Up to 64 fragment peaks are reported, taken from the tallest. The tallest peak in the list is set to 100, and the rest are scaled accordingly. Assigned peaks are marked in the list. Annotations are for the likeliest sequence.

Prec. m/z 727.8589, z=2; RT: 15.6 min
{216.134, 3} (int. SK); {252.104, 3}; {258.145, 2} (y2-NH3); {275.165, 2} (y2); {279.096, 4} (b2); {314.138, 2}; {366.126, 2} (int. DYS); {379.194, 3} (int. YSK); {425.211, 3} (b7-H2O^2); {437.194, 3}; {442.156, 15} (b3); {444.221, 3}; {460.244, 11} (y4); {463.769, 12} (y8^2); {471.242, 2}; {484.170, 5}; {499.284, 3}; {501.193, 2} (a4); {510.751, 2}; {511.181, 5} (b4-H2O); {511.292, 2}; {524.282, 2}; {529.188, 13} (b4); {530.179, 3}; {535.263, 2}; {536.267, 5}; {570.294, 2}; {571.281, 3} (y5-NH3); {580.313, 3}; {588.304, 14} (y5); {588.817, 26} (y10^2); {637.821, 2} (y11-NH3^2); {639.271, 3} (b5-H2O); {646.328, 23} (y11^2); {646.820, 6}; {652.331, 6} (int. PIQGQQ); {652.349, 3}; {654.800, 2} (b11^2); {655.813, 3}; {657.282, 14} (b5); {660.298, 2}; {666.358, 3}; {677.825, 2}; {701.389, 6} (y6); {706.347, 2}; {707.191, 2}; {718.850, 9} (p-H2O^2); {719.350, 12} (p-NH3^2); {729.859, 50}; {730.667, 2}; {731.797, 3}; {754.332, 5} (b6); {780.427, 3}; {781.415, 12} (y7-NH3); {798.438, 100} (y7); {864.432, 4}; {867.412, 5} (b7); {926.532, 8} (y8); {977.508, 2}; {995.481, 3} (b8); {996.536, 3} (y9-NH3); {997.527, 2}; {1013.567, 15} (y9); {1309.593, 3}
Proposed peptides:
- YDYSKPIQGQQK (prob. 99%)
Modified residues: none; Formula: C65H99N17O21; Intensity explained: 72%; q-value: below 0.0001; Measured neutral mass: 1453.703 Da; Peptide ends: one end was not made by the enzyme; Order not fixed by the main ion series: G9-Q10

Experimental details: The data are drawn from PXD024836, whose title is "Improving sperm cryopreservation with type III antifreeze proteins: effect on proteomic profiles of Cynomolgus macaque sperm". Conditions of this sample: organism: Macaca fascicularis; material: sperm. The digesting enzyme was trypsin. The instrument was timsTOF Pro.